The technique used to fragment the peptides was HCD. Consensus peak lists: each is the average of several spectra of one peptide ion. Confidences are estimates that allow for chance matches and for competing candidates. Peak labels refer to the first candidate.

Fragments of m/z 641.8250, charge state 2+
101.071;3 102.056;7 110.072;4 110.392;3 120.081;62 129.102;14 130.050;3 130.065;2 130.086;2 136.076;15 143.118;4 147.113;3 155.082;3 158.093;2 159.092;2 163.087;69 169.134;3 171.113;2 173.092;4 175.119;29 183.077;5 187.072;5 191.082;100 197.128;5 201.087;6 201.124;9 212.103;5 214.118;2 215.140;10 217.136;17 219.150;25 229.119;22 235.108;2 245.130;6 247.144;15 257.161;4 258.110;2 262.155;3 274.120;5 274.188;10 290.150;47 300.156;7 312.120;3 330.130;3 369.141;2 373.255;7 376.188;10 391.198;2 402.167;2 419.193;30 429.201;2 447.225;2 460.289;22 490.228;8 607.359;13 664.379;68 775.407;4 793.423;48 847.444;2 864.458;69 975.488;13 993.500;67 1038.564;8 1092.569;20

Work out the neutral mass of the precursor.
1281.635 Da, which is the difference m/z − 1.00728 multiplied by 2.

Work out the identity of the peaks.
175.119 [y1 +R], 274.188 [y2 +V], 373.255 [y3 +V], 460.289 [y4 +S], 607.359 [y5 +F], 664.379 [y6 +G], 793.423 [y7 +E], 864.458 [y8 +A], 993.500 [y9 +E], 1092.569 [y10 +V], 191.082 [b1 +[Carbamyl]-F], 290.150 [b2 +V], 419.193 [b3 +E], 490.228 [b4 +A], 158.093 [y1-NH3], 257.161 [y2-NH3], 775.407 [y7-H2O], 975.488 [y9-H2O], 163.087 [a1], 262.155 [a2], 391.198 [a3], 173.092 [internal EA-CO], 183.077 [internal EA-H2O], 187.072 [internal EG], 201.087 [internal EA], 201.124 [internal VE-CO], 229.119 [internal VE], 235.108 [internal FS], 258.110 [internal AEG], 300.156 [internal VEA], 312.120 [internal EAE-H2O], 330.130 [internal EAE], 429.201 [internal VEAE], 102.056 [E immonium], 120.081 [F immonium]

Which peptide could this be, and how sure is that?
[Carbamyl]-FVEAEGFSVVR
Certainty: 0.99
Alternative assignments: -

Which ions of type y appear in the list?
y1, y2, y3, y4, y5, y6, y7, y8, y9 and y10.

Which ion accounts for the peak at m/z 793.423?
Ion: y7. m/z: 793.423. Corresponds to the last 7 residues (EGFSVVR), charge 1+.